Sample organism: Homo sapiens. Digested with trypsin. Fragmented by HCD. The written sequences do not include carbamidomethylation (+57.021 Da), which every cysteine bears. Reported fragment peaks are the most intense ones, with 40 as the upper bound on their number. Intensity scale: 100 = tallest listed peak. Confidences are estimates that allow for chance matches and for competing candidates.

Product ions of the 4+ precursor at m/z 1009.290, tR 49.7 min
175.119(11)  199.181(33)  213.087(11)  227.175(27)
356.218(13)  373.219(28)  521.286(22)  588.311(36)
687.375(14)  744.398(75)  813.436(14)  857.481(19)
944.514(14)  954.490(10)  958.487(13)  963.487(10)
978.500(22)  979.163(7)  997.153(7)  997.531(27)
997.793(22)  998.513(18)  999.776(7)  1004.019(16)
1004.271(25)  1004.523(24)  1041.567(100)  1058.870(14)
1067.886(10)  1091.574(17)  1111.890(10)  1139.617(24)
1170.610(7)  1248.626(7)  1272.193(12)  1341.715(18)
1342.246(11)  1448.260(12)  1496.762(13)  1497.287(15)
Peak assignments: 175.119 is y1, 373.219 is y3, 588.311 is y5, 687.375 is y6, 744.398 is y7, 857.481 is y8, 944.514 is y9, 1041.567 is y10, 521.286 is y10(2+), 1170.610 is y11, 1341.715 is y26(2+), 1497.287 is b27(2+), 998.513 is b27(3+), 1139.617 is y21-NH3(2+), 199.181 is int(LI-CO), 213.087 is int(PD), 227.175 is int(LI)
Likeliest peptide: (ac)-LIEVDKDWVPDAAGTSLYVRPVLIGNEPSLGVSQPTR
Confidence: 55%
Alternatives: LIEVDK(ac)DWVPDAAGTSLYVRPVLIGNEPSLGVSQPTR (prob. 30%)
The doubt is over which residue is modified.
From protein: Branched-chain-amino-acid aminotransferase, mitochondrial (BCAT2, O15382); Protein positions: 151-187